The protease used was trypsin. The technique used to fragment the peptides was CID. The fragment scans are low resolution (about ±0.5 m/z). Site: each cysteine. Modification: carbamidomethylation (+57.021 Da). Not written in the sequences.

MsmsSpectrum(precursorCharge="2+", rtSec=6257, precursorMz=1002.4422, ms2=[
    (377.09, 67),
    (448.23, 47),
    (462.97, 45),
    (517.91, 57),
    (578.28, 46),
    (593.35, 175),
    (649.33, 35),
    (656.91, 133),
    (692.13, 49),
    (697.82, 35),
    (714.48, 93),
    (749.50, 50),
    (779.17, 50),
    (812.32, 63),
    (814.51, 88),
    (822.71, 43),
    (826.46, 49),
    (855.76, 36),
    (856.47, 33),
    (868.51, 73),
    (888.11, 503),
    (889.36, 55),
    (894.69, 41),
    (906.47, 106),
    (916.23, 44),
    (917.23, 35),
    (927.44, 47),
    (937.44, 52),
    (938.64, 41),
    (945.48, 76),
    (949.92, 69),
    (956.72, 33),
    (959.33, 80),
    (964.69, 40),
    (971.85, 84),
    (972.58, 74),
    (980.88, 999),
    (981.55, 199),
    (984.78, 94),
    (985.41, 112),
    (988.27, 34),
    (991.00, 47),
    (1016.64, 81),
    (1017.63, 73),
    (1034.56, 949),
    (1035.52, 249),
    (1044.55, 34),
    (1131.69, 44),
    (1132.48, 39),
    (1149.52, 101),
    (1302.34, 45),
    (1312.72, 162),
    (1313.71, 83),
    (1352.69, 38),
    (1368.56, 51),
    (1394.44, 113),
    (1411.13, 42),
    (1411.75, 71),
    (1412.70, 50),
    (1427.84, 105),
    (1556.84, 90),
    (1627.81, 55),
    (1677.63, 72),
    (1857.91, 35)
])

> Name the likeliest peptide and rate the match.
(carb)-ADFAEDYDPTSRPWYK
Probability: 90%
Alternative assignments: none

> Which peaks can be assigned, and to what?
{"377.09": "b3", "448.23": "b4", "517.91": "y8(2+)", "593.35": "y4", "656.91": "y10(2+)", "692.13": "b6", "714.48": "y11(2+)", "749.50": "y5", "779.17": "y12(2+)", "814.51": "y13(2+)", "888.11": "y14(2+)", "937.44": "y7", "945.48": "y15(2+)", "1016.64": "y8-H2O", "1034.56": "y8", "1035.52": "y8 isotope", "1131.69": "y9-H2O", "1149.52": "y9", "1312.72": "y10", "1313.71": "y10 isotope", "1394.44": "b12-NH3", "1411.75": "b12", "1412.70": "b12 isotope", "1427.84": "y11", "1556.84": "y12", "1627.81": "y13", "1677.63": "b14-NH3", "1857.91": "b15"}

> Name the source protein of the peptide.
Methyl-accepting chemotaxis protein McpC (mcpC, P54576), residues 122 to 137.

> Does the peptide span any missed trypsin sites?
It has none.